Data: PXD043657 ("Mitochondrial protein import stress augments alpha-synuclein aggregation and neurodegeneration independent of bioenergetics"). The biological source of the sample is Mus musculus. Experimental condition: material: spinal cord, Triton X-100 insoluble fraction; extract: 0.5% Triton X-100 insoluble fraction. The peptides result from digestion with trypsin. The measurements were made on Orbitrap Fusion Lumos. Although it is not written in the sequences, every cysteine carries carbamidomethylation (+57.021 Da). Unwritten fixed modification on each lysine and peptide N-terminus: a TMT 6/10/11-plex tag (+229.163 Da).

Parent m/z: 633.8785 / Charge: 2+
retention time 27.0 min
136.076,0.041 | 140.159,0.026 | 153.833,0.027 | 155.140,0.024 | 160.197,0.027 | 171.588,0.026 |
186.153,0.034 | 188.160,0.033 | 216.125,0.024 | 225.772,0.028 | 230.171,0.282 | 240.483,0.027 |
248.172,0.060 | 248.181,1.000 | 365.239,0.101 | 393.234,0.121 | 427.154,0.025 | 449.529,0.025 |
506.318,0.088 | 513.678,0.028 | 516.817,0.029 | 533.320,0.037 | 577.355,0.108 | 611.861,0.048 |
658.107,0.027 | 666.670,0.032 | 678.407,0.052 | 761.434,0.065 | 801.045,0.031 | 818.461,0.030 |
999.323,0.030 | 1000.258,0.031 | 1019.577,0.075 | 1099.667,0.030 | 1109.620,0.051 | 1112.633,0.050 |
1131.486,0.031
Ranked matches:
- YLSPNSK (0.80)
Precursor neutral mass: 1265.742 Da
Peak annotations:
mz,ion
136.076,imm(Y)
230.171,tag ion
365.239,a1
393.234,b1
506.318,b2
577.355,y3
761.434,y5